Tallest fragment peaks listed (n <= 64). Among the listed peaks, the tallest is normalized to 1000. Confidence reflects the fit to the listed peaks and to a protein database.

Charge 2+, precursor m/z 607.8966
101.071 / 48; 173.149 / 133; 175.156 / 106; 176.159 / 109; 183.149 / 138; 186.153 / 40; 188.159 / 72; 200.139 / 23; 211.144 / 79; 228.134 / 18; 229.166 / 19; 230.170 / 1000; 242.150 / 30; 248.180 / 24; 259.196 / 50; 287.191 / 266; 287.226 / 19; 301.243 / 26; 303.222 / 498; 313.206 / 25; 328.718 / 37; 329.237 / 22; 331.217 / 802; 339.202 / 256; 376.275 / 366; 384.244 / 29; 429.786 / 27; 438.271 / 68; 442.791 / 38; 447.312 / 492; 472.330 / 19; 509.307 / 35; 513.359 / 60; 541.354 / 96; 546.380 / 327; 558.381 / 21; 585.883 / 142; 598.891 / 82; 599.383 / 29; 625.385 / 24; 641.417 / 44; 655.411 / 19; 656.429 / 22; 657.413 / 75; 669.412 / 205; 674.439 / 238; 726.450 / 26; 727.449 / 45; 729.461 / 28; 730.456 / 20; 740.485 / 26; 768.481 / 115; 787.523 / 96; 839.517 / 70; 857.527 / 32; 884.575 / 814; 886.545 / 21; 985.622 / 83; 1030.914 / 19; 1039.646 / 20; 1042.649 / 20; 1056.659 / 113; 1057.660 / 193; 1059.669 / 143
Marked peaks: 376.275 is y1 | 447.312 is y2 | 546.380 is y3 | 674.439 is y4 | 787.523 is y5 | 884.575 is y6 | 442.791 is y6^2+ | 331.217 is b1 | 541.354 is b3 | 669.412 is b4 | 768.481 is b5 | 839.517 is b6 | 656.429 is y4-H2O | 657.413 is y4-NH3 | 303.222 is a1 | 513.359 is a3 | 641.417 is a4 | 740.485 is a5 | 598.891 is parent-H2O^2+ | 599.383 is parent-NH3^2+ | 183.149 is internal PL-CO | 200.139 is internal QV-CO | 211.144 is internal PL | 228.134 is internal QV | 242.150 is internal LQ | 339.202 is internal PLQ | 438.271 is internal PLQV | 509.307 is internal PLQVA | 101.071 is imm Q | 230.170 is cleaved tag
ID: [TMT6plex]-TPLQVAK[TMT6plex] - 99%
Modifications: a TMT 6/10/11-plex tag on the N-terminus and a TMT 6/10/11-plex tag on K7
Molecular formula: C50[13C]8H101N11[15N]2O14
Calculated monoisotopic mass: 1213.7800 Da
Protein: 26S proteasome non-ATPase regulatory subunit 10 (Psmd10, Q9Z2X2)
Organism: Mus musculus

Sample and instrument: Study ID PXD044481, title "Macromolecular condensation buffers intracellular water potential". The sample was sourced from Mus musculus. Conditions of this sample: material: primary lung fibroblasts; tmt channels: control, hypoosmotic, hyperosmotic, low temperature, high temperature (duplicates) mixed in one run. Cleaved with trypsin. Instrument used: Q Exactive. Fragmentation used: HCD.